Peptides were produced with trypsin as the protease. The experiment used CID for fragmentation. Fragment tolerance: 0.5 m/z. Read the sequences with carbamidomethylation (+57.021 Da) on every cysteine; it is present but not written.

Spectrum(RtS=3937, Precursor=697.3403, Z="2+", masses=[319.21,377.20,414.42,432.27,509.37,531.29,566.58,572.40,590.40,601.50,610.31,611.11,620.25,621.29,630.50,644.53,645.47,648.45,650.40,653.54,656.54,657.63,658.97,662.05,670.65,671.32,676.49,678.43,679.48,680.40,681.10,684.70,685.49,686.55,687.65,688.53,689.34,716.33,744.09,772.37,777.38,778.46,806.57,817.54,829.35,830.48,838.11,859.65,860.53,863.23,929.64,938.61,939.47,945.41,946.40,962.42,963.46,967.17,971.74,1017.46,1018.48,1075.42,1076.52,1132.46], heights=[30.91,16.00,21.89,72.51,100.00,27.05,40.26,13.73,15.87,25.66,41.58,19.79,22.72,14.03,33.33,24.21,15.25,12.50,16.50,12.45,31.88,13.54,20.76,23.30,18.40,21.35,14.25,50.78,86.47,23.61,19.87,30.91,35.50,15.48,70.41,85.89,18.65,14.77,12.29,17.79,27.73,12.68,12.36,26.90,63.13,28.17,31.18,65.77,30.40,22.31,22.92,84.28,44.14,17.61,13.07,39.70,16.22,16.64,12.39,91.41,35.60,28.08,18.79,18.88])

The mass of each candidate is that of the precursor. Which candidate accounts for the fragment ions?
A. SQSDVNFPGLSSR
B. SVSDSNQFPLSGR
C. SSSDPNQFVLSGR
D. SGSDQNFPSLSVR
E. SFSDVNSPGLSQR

It's C: SSSDPNQFVLSGR.

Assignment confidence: 99%
Annotated peaks:
319.21 → y3
377.20 → b4
432.27 → y4
509.37 → y9²⁺
531.29 → y5
610.31 → y11²⁺
678.43 → y6
688.53 → prec-H2O²⁺
716.33 → b7
806.57 → y7
863.23 → b8
945.41 → b9-NH3
946.40 → b9-NH3 isotope
962.42 → b9
963.46 → b9 isotope
1017.46 → y9
1018.48 → y9 isotope
1075.42 → b10
1076.52 → b10 isotope
1132.46 → y10